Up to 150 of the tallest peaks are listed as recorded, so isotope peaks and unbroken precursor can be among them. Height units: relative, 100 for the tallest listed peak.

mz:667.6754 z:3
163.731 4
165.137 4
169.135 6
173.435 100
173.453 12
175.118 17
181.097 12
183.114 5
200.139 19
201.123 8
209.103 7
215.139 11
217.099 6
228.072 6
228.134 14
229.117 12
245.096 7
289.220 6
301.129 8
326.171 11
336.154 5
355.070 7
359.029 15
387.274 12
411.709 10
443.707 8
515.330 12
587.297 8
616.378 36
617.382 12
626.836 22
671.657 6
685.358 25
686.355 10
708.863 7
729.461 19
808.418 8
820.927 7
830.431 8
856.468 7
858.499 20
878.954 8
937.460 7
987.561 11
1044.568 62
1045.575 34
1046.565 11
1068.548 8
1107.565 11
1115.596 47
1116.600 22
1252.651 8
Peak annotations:
mz,ion
175.118,y1
387.274,y3
515.330,y4
616.378,y5
729.461,y6
858.499,y7
987.561,y8
1044.568,y9
1115.596,y10
1252.651,y11
626.836,y11++
878.954,y15++
245.096,b2
443.707,b7++
820.927,y14-NH3++
181.097,b2-CH4SO
685.358,b6-CH4SO
217.099,a2
201.123,int VE-CO
209.103,int HA
215.139,int IT
229.117,int VE
301.129,int YH
326.171,int PVE
617.382,y5 13C
1045.575,y9 13C
1116.600,y10 13C
Rank 1: M[Oxidation]PVELYHAGEEITQLVR
Confidence in the match: 0.99
Alternatives: -
Modified residues: oxidation on M1
Chemical formula: C88H141N23O28S
Calculated monoisotopic mass: 2000.0037 Da
Precursor mass error: +0.3 ppm
Intensity explained: 60%
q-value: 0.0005
From protein: Polyribonucleotide nucleotidyltransferase (pnp, Q18BI4)
Protein's organism: Clostridioides difficile
Order taken from the database: M1-P2, V3-Y6, L15-V16

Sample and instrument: Taxonomy: Clostridioides difficile 630. Experimental condition: strain: 630; material: cell lysate; extract: RNA-bait pull-down eluate (streptavidin beads). Digested with trypsin. MS2 spectra: HCD, acquired on Orbitrap Fusion.